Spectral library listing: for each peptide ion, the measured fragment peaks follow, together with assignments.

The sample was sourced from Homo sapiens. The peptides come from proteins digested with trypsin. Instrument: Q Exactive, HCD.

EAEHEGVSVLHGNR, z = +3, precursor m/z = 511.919
[
120.0807; 10%,
129.1022; 5%,
147.1123; 5%,
155.0810; 8%,
158.0918; 6% "y1-NH3",
166.0495; 13%,
173.0914; 5% "a2",
175.1187; 21% "y1",
183.0762; 35% "b2-H2O",
200.1026; 54%,
201.0863; 6% "b2",
219.1121; 6%,
235.1069; 7%,
241.0815; 5%,
242.1247; 26% "y4^2",
267.1069; 5% "internal-EH",
298.6665; 9% "y5^2",
346.1827; 25% "y3",
347.1723; 8%,
402.2104; 9% "y11^3",
404.2238; 9%,
466.7312; 6%,
469.7606; 6% "y9^2",
475.2616; 24%,
483.2415; 40% "y4",
505.9154; 9% "precursor-H2O^3",
506.2443; 9% "precursor-NH3^3",
596.3228; 19% "y5",
602.8073; 5% "y11^2",
604.3063; 29%,
605.2998; 5%,
675.3403; 43%,
752.3156; 5% "b7",
782.4231; 5% "y7",
803.3301; 10%,
821.3412; 8% "b8-H2O",
822.4105; 100%,
839.3494; 7% "b8",
920.4081; 6% "b9-H2O",
933.4408; 7%
]
Posterior probability: 99%